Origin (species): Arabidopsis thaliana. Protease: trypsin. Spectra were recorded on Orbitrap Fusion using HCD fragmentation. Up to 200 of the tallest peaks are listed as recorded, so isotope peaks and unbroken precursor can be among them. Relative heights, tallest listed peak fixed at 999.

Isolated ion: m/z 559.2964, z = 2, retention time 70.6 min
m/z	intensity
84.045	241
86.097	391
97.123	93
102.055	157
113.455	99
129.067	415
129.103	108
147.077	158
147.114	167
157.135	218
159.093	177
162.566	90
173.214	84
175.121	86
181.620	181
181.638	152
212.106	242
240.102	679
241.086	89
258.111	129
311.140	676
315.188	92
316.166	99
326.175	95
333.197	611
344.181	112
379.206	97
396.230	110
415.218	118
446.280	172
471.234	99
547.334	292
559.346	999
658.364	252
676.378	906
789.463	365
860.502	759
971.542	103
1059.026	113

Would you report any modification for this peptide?
None.

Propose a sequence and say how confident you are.
EQAIETLWK (confident)

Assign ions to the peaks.
147.114 (y1+), 333.197 (y2+), 446.280 (y3+), 547.334 (y4+), 676.378 (y5+), 789.463 (y6+), 860.502 (y7+), 258.111 (b2+), 129.103 (y1-H2O+), 315.188 (y2-H2O+), 316.166 (y2-NH3+), 658.364 (y5-H2O+), 971.542 (y8-NH3+), 240.102 (b2-H2O+), 241.086 (b2-NH3+), 311.140 (b3-H2O+), 102.055 (a1+), 84.045 (E-H2O immonium), 86.097 (L/I immonium), 159.093 (W immonium)